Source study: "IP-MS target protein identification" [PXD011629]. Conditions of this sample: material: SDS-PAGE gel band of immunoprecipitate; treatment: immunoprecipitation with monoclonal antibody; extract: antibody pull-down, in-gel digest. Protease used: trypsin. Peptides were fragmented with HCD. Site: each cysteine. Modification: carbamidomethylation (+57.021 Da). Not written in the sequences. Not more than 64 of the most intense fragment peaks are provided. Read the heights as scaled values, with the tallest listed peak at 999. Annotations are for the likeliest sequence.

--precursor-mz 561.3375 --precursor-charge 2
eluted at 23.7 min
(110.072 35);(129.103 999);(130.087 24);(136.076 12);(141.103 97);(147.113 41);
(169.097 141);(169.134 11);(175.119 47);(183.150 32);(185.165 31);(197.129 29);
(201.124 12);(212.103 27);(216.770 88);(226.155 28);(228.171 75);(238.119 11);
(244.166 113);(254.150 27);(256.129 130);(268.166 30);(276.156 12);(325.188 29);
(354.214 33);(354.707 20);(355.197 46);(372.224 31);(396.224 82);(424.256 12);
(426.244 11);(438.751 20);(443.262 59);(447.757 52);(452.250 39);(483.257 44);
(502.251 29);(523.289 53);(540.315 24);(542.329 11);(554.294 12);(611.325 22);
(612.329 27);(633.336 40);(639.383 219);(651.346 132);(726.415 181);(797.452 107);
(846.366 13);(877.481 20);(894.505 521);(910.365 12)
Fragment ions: 147.113 [y1]; 244.166 [y2]; 372.224 [y3]; 443.262 [y4]; 542.329 [y5]; 639.383 [y6]; 726.415 [y7]; 797.452 [y8]; 894.505 [y9]; 447.757 [y9++]; 228.171 [b2]; 129.103 [y1-H2O]; 130.087 [y1-NH3]; 226.155 [y2-H2O]; 354.214 [y3-H2O]; 355.197 [y3-NH3]; 354.707 [y7-H2O++]; 877.481 [y9-NH3]; 438.751 [y9-H2O++]; 238.119 [int(PAS-H2O)]; 256.129 [int(PAS)]; 268.166 [int(PVA)]; 396.224 [int(PVAQ)]; 452.250 [int(PASPV)]; 523.289 [int(PASPVA)]
Candidates:
1) VKPASPVAQPK: near certain
Elemental formula: C51H88N14O14 | Monoisotopic mass: 1120.6604 Da | Observed mass: 1120.660 Da | Order taken from the database: V1-K2